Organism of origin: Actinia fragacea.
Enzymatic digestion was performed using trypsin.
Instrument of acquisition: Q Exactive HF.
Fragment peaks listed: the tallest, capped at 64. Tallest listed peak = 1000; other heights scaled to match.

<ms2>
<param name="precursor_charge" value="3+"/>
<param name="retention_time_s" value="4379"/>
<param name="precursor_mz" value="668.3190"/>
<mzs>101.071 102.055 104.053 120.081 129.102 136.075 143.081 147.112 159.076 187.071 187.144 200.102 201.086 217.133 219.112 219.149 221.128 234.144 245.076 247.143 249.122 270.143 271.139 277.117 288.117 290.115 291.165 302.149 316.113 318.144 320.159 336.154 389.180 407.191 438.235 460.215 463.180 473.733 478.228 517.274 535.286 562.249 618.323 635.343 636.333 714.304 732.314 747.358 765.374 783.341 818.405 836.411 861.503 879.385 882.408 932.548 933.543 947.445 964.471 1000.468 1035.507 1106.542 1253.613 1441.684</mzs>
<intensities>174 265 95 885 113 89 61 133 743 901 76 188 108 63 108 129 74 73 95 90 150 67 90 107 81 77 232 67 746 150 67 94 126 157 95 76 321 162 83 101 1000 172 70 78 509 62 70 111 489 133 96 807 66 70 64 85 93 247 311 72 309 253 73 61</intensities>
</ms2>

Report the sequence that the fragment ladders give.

Precursor record: m/z 668.3190 | charge 3+ | neutral mass 2001.935 Da.

The y series goes from the C-terminus, and its starting value is water plus a proton (19.018):
y1 147.112: +128.094 = K
y2 234.144: +87.032 = S
y3 291.165: +57.021 = G
y4 438.235: +147.070 = F
y5 535.286: +97.051 = P
y6 636.333: +101.047 = T
y7 765.374: +129.041 = E
y8 836.411: +71.037 = A
y9 964.471: +128.060 = Q
y10 1035.507: +71.036 = A
y11 1106.542: +71.035 = A
y12 1253.613: +147.071 = F
y14 1441.684: +188.071 = a gap that fits G + M, or S + T (order open)
From the last y ion to the whole peptide (MH+): 561.26 = an unresolved gap

Beginning at a proton (1.007), read the b ions from the N-terminus:
b ion 187.071: +186.064 = a gap that fits W, or A + D, or E + G (order open)
b ion 316.113: +129.042 = E
b ion 463.180: +147.067 = F
b ion 562.249: +99.069 = V

That gives [gap 186.064]EFV[gap 188.071]FAAQAETPFGSK; these steps do not settle the rest.

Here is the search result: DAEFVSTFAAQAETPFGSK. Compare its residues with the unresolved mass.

DA accounts for the 186.064 gap (calc. 186.064).
ST accounts for the 188.071 gap (calc. 188.080).
Total: 2001.932 Da calculated, 2001.935 Da from the precursor.

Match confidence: 0.99
Fragment assignments: 101.071 imm(Q), 102.055 imm(E), 120.081 imm(F), 129.102 y1-H2O, 143.081 AA internal, 147.112 y1, 159.076 a2, 187.071 b2, 200.102 AQ internal, 201.086 AE internal, 219.112 FA internal, 219.149 FV-CO internal, 221.128 TF-CO internal, 234.144 y2, 247.143 FV internal, 249.122 TF internal, 271.139 AAQ internal, 277.117 EF internal, 288.117 a3, 291.165 y3, 302.149 PFG internal, 316.113 b3, 318.144 STF-H2O internal, 320.159 TFA internal, 336.154 STF internal, 389.180 PFGS internal, 407.191 STFA internal, 438.235 y4, 463.180 b4, 473.733 y9-H2O²⁺, 517.274 y5-H2O, 535.286 y5, 562.249 b5, 618.323 y6-H2O, 636.333 y6, 732.314 b7-H2O, 747.358 y7-H2O, 765.374 y7, 818.405 y8-H2O, 836.411 y8, 879.385 b8-H2O, 947.445 y9-NH3, 964.471 y9, 1035.507 y10, 1106.542 y11, 1253.613 y12, 1441.684 y14